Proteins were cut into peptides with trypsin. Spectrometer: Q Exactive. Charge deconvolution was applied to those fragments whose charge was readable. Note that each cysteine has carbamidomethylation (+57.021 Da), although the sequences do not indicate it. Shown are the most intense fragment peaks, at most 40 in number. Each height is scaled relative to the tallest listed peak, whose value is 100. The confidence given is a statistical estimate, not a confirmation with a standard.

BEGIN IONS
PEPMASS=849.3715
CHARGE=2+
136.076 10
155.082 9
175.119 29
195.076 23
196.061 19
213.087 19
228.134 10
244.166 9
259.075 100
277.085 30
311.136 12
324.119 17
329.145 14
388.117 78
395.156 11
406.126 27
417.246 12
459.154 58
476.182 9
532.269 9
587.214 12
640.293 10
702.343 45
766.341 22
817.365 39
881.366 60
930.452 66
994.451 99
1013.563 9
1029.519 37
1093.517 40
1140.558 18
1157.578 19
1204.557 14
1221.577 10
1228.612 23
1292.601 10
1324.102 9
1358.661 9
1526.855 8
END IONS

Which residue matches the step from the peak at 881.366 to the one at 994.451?
gap=113.085; residue=leucine or isoleucine (L/I); residue mass=113.084

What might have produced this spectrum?
EM[Oxidation]EAQVLDSM[Oxidation]DLER
Est. probability: 99%

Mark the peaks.
175.12 [y(1)], 213.09 [b(2)-CH4SO], 228.13 [internal QV], 259.08 [b(2)-H2O], 277.09 [b(2)], 311.14 [internal EAQ-H2O], 329.15 [internal EAQ], 388.12 [b(3)-H2O], 406.13 [b(3)], 417.25 [y(3)], 459.15 [b(4)-H2O], 476.18 [internal M[Oxidation]EAQ], 532.27 [y(4)], 587.21 [b(5)-H2O], 640.29 [b(6)-CH4SO], 702.34 [y(6)-CH4SO], 766.34 [y(6)], 817.37 [b(7)], 881.37 [y(7)], 930.45 [y(8)-CH4SO], 994.45 [y(8)], 1029.52 [y(9)-CH4SO], 1093.52 [y(9)], 1157.58 [y(10)-CH4SO], 1204.56 [y(10)-NH3], 1221.58 [y(10)], 1228.61 [y(11)-CH4SO], 1292.60 [y(11)]

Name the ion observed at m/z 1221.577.
m/z 1221.577 is due to y(10), that is, the last 10 residues (QVLDSMDLER), charge 1+.